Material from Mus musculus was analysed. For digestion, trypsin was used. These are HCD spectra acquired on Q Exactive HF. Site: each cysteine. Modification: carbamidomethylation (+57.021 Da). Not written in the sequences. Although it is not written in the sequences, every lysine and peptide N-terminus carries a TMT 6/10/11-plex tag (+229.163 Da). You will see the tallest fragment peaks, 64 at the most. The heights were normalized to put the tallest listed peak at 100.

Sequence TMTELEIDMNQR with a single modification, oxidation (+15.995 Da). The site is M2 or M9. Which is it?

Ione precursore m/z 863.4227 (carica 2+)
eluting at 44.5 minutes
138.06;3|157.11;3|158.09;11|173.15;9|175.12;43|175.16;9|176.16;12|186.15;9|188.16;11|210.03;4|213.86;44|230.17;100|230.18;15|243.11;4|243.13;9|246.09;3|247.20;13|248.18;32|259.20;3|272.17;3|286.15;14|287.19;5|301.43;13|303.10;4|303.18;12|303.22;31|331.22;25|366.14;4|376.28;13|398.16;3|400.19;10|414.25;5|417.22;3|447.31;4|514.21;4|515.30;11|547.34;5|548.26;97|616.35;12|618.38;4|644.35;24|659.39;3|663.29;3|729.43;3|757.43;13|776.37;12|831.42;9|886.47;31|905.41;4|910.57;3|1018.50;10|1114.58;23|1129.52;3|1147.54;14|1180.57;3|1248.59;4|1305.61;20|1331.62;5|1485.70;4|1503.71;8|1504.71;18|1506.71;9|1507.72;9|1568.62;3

Modification at M2 explains y4 at 548.26, y6 at 776.37 and y9 at 1147.54; modification at M9 does not. The peptide is TM[Oxidation]TELEIDMNQR, with the modification on M2.

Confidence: 0.99
Fragment annotation:
157.11  y1-H2O
158.09  y1-NH3
175.12  y1
230.17  intact tag
286.15  y2-NH3
303.18  y2
303.22  a1
331.22  b1
400.19  y3-NH3
414.25  b2-CH4SO
417.22  y3
515.30  b3-CH4SO
548.26  y4
644.35  b4-CH4SO
663.29  y5
757.43  b5-CH4SO
776.37  y6
831.42  prec-CH4SO++
886.47  b6-CH4SO
905.41  y7
1018.50  y8
1114.58  b8-CH4SO
1129.52  y9-H2O
1147.54  y9
1248.59  y10
1331.62  y11-CH4SO